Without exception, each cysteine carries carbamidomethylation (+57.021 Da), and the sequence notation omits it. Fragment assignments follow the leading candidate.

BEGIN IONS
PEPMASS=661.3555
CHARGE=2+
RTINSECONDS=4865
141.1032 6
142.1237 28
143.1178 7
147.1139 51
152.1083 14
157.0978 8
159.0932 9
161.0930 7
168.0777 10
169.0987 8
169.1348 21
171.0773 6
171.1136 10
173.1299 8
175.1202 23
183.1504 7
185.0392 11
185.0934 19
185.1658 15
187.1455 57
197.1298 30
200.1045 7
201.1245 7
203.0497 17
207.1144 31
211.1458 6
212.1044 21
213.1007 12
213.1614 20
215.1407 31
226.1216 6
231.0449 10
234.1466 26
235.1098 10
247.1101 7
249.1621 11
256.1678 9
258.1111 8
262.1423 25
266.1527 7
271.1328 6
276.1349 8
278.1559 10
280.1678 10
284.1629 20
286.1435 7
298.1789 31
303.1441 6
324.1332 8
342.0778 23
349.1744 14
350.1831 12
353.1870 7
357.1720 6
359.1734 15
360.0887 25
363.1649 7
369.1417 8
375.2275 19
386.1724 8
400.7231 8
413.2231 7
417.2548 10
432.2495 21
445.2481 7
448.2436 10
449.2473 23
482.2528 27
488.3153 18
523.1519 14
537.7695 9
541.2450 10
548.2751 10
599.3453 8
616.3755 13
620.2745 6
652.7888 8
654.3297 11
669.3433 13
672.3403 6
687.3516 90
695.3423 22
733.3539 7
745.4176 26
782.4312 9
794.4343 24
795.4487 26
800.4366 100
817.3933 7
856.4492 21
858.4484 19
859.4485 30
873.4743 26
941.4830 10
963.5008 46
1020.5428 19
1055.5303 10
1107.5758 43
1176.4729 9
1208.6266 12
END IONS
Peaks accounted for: 147.1139: y1, 262.1423: y2, 375.2275: y3, 488.3153: y4, 616.3755: y5, 745.4176: y6, 873.4743: y7, 1020.5428: y8, 1107.5758: y9, 1208.6266: y10, 215.1407: b2, 449.2473: b4, 599.3453: y5-NH3, 856.4492: y7-NH3, 197.1298: b2-H2O, 284.1629: b3-H2O, 187.1455: a2, 386.1724: internal QEQ
Possible peptides:
1. LTSFQEQLLDK | 0.99
Mods: none
Elemental formula: C59H96N14O20
Calculated mass: 1320.6925 Da
Protein match: Uncharacterized protein (A0A8R2DLR8)
Protein positions: 1051-1061
Organism: Bombyx mori

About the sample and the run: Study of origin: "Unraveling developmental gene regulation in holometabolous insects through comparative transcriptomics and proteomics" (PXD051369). Species of origin: Bombyx mori. Experimental condition: material: whole animal; time: egg, freshly laid (white); stage: egg. Digestion: trypsin. Fragmentation by HCD; spectra measured on Orbitrap Exploris 480.